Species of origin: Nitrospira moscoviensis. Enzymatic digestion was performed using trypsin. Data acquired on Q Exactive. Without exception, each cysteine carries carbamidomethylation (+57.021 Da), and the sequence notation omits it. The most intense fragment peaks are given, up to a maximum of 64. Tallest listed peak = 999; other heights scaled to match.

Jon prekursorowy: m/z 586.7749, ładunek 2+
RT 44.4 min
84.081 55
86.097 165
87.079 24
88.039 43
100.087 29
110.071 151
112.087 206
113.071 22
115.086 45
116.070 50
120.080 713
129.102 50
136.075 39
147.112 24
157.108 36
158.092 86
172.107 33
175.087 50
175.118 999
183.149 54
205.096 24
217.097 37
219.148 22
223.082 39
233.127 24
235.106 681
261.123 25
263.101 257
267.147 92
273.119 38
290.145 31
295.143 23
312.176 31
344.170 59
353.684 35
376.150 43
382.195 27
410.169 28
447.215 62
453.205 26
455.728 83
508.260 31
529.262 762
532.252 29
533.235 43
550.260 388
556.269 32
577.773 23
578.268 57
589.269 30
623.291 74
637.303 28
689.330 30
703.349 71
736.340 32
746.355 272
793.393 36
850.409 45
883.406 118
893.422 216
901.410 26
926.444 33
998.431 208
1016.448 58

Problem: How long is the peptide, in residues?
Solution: Length: 9 residues.

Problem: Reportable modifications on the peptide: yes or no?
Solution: No, nothing to report.

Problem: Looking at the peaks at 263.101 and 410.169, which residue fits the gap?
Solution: With a residue mass of 147.068, phenylalanine (F) matches the gap of 147.068.

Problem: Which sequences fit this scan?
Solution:
* DFFGRPYDR - confident, 99%

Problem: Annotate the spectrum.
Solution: y(1) (175.118), y(8)^2 (529.262), immonium F (120.080), a(2) (235.106), y(4) (550.260), y(6)-NH3 (746.355), b(2) (263.101), y(7)-NH3 (893.422), b(8) (998.431), immonium R-NH3 (112.087), b(7) (883.406), int FF-CO (267.147), y(1)-NH3 (158.092), y(7)^2 (455.728), b(5) (623.291), y(7)-NH3^2 (447.215), precursor-NH3^2 (578.268), int PYD (376.150), y(4)-NH3 (533.235), a(1) (88.039), immonium Y (136.075), y(2)-NH3 (273.119), y(1)-H2O (157.108), y(5)^2 (353.684), y(2) (290.145), y(5)-NH3 (689.330), y(4)-H2O (532.252), b(3) (410.169), y(6)^2 (382.195), y(3) (453.205), int PY (261.123), int PY-CO (233.127), int FG (205.096), int FF (295.143), precursor-H2O^2 (577.773)

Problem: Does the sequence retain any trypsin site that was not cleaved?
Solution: Missed cleavages: none.